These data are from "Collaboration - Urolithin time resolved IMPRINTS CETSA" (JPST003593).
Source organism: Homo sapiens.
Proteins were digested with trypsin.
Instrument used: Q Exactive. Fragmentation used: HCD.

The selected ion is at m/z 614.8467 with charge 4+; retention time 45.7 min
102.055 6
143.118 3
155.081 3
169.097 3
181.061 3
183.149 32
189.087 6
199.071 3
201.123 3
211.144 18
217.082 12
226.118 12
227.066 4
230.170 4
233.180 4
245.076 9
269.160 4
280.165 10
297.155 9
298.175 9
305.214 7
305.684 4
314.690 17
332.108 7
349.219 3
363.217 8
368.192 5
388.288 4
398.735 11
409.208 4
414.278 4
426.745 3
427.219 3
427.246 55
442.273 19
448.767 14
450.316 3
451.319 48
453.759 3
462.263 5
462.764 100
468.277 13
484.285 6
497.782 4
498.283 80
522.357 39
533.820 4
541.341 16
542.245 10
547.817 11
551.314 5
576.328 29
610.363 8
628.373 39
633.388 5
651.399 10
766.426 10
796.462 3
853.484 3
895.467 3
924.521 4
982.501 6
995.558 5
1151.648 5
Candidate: [TMTpro]-HVSPAGAAVGIPLSEDEAK[TMTpro]
ID confidence: 99%
Molecular formula: C96[13C]14H180N24[15N]4O34 | Error: +0.4 ppm | Share of listed intensity explained: 89% | Bond coverage: 16 of 18 | Species: Homo sapiens | Neutral mass: 2455.358 Da | Order not fixed by the main ion series: I11-L13
Fragment annotation:
ion	m/z
imm E	102.055
int PA	169.097
int IP-CO	183.149
int SE-CO	189.087
int SE-H2O	199.071
int LS	201.123
int IP	211.144
int SE	217.082
int PAG	226.118
int ED-H2O	227.066
int ED	245.076
int PLS-H2O	280.165
int PAGA	297.155
int PLS	298.175
whole tag	305.214
b3-H2O++	305.684
b3++	314.690
int SED	332.108
b4++	363.217
int PAGAA	368.192
b5++	398.735
a1	414.278
int PLSE	427.219
b6++	427.246
b1	442.273
y1	451.319
b7-H2O++	453.759
b7++	462.764
b8++	498.283
y2	522.357
b2	541.341
int PLSED	542.245
b9++	547.817
b10++	576.328
b3-H2O	610.363
b3	628.373
y3-H2O	633.388
y3	651.399
y4	766.426
b5	796.462
b6	853.484
y5	895.467
b7	924.521
y6	982.501
b8	995.558
b10	1151.648